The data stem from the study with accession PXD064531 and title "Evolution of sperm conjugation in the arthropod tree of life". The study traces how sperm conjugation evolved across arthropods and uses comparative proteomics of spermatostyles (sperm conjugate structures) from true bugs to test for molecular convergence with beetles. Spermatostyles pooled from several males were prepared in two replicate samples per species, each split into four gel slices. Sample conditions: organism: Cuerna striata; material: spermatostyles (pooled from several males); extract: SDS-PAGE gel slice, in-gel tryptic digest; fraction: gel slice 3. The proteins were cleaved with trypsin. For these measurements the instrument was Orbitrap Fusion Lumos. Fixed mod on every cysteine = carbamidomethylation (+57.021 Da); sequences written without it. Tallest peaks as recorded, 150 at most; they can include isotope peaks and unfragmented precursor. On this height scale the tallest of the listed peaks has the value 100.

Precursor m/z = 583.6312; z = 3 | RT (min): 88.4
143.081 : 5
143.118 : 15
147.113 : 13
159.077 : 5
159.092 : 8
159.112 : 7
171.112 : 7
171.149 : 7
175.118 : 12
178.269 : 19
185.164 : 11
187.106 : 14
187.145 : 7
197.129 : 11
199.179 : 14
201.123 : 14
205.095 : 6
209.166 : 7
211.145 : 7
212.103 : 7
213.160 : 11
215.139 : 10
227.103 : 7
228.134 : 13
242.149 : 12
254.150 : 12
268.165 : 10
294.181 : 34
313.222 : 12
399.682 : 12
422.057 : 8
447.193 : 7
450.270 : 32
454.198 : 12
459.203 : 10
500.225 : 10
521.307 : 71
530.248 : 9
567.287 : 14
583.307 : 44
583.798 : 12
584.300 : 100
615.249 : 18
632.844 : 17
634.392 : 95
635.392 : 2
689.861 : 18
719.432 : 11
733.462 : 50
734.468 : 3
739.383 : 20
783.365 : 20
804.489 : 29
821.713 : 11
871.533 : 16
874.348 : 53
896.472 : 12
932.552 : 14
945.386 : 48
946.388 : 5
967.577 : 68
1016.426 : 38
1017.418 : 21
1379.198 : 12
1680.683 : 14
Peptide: YQHADMAGAAVIAGVFK
Confidence: near certain
Molecular formula: C79H121N21O22S
Theoretical neutral mass: 1747.8716 Da
Precursor mass error: +0.1 ppm
Bonds covered: 12 of 16
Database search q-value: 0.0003
Residues the ladder does not order: Y1-A4, M6-A7
Explained peaks:
* 634.39 = y6
* 521.31 = y5
* 874.35 = b8
* 733.46 = y7
* 945.39 = b9
* 1016.43 = b10
* 294.18 = y2
* 450.27 = y4
* 804.49 = y8
* 615.25 = b5
* 143.12 = internal AV-28
* 932.55 = y10
* 147.11 = y1
* 228.13 = internal AGV
* 242.15 = internal AAV
* 185.16 = internal VI-28
* 197.13 = y3(2+)
* 213.16 = internal VI
* 500.23 = b4
* 171.11 = internal AV
* 946.39 = b9+i
* 143.08 = internal AA
* 734.47 = y7+i
* 635.39 = y6+i